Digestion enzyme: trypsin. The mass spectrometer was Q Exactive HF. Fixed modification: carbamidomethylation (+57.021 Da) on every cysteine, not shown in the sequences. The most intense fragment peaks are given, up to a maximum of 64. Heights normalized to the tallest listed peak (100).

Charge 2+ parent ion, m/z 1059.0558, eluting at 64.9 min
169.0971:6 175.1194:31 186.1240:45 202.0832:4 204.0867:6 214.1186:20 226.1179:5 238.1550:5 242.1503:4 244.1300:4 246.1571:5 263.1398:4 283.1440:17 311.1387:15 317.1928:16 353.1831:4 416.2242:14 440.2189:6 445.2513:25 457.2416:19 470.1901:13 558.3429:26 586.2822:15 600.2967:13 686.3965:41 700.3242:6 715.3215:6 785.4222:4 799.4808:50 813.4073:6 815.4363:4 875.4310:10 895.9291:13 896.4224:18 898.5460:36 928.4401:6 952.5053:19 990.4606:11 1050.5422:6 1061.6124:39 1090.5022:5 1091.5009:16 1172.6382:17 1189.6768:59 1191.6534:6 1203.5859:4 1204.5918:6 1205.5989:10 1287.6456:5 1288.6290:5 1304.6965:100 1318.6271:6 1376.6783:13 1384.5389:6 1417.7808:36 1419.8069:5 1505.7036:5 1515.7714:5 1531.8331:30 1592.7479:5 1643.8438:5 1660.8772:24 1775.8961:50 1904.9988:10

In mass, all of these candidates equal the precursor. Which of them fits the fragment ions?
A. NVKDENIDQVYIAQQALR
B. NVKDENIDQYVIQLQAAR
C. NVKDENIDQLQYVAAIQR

Which one? B, NVKDENIDQYVIQLQAAR. The matched b and y ions number 18 for A, 23 for B and 16 for C.

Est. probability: 99%
Ions assigned: y11 (1304.6965), y10 (1189.6768), y15 (1775.8961), y7 (799.4808), a2 (186.1240), y6 (686.3965), y9 (1061.6124), y12 (1417.7808), y8 (898.5460), y1 (175.1194), y13 (1531.8331), y5 (558.3429), y4 (445.2513), y14 (1660.8772), b2 (214.1186), y16^2 (952.5053), b4 (457.2416), y10-NH3 (1172.6382), y3 (317.1928), b5 (586.2822), b6 (700.3242), b7 (813.4073), prec-NH3^2 (1050.5422), b11 (1318.6271), b8 (928.4401), b4-NH3 (440.2189), y2 (246.1571), y14-NH3 (1643.8438), IQ internal (242.1503), a7 (785.4222), YV internal (263.1398), KD internal (244.1300)